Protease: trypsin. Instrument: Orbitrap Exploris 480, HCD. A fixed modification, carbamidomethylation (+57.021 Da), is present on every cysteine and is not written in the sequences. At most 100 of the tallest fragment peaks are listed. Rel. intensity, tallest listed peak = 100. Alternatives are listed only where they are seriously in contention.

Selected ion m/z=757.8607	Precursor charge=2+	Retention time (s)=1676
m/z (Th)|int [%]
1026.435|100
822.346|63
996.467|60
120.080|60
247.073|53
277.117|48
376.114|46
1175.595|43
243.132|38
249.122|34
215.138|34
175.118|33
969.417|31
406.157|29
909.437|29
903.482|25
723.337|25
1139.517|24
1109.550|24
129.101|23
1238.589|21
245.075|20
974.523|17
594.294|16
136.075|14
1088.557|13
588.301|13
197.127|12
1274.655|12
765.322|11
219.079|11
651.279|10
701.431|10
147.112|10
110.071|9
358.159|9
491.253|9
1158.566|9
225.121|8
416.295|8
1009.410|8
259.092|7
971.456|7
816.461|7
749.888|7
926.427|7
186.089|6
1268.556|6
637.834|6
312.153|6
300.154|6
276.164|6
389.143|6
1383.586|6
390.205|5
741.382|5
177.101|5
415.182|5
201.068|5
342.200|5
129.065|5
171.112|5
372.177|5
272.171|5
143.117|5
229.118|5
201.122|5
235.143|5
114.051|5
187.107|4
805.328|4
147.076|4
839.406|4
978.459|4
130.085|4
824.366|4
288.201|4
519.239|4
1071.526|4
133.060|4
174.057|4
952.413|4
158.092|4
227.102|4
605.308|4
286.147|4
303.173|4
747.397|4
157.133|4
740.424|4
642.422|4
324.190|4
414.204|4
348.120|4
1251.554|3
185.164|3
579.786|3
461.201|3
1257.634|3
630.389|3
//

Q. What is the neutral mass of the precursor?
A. 1513.707 Da = 2 × (m/z − 1.00728).

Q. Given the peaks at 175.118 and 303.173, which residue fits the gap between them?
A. The step is 128.055; glutamine (Q) has residue mass 128.059 and matches it.

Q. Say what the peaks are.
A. 175.12 (y1 +R), 303.17 (y2 +Q), 594.29 (y4 +YQ), 723.34 (y5 +E), 909.44 (y7 +SV), 996.47 (y8 +S), 1109.55 (y9 +L), 1238.59 (y10 +E), 277.12 (b2 +FE), 406.16 (b3 +E), 519.24 (b4 +L), 158.09 (y1-NH3), 286.15 (y2-NH3), 414.20 (y3-NH3), 978.46 (y8-H2O), 249.12 (a2), 372.18 (internal EEL), 120.08 (imm(F)), 136.08 (imm(Y))

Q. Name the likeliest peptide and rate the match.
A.
  FEELSSVEYQQR (confidence 0.99)
Another precursor seems to contribute: MDELGFGNCTNTR [z=2] - 247.07 (b2), 276.16 (y2), 376.11 (b3), 390.21 (y3), 491.25 (y4), 651.28 (y5), 765.32 (y6), 822.35 (y7), 969.42 (y8), 1026.44 (y9), 1139.52 (y10), 1268.56 (y11), 1383.59 (y12)